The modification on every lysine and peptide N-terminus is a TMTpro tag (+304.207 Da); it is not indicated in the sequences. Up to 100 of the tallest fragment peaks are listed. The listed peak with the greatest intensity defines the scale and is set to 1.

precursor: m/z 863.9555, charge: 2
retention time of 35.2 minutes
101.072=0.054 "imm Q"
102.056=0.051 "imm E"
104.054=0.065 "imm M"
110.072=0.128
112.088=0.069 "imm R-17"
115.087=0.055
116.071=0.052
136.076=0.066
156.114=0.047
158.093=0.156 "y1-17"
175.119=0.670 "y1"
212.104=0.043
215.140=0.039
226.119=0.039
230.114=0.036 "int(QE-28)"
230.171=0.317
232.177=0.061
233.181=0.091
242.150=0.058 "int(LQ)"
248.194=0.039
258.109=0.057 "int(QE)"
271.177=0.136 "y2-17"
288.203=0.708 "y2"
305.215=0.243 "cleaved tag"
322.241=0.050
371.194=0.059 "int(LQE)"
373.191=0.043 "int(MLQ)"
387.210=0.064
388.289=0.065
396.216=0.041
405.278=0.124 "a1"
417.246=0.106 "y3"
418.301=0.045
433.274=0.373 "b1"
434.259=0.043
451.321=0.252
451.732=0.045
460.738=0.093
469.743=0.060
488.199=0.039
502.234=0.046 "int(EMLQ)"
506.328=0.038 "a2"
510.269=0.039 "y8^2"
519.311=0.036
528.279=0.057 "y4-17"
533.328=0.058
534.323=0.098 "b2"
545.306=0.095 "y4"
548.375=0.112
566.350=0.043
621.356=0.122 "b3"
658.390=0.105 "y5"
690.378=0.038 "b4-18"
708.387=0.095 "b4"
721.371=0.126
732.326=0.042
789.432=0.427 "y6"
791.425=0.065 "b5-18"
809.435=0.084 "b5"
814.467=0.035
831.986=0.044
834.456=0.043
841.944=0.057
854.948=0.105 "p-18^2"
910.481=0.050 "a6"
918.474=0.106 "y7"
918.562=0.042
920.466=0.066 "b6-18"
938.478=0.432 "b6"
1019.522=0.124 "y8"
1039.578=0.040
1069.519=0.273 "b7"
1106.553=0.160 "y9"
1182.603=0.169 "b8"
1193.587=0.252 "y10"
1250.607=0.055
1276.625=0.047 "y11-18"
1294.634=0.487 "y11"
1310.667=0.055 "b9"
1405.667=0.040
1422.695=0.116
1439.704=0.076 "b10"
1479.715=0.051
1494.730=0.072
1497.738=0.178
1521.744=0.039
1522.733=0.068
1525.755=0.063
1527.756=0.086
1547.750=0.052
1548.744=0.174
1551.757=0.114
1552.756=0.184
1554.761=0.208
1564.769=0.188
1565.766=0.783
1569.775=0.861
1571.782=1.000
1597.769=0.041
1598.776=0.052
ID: QTSSTEMLQEIR
Confidence: 99%
Runners-up: none
Modified residues: only the fixed ones | Molecular formula: C65[13C]7H124N18[15N]2O26S | Precursor mass error: +4.2 ppm | Matched intensity: 49% | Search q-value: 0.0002 | From protein: Ras and Rab interactor 3 (Rin3, P59729) | Residues: 631-642 | Stretches of unproven order: none

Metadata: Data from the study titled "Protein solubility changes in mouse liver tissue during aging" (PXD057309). The analysed material came from Mus musculus. The sample: run type: fraction series; material: liver; fraction: 22. Digestion was done with trypsin. Mass spectrometer Orbitrap Exploris 480, fragmentation HCD.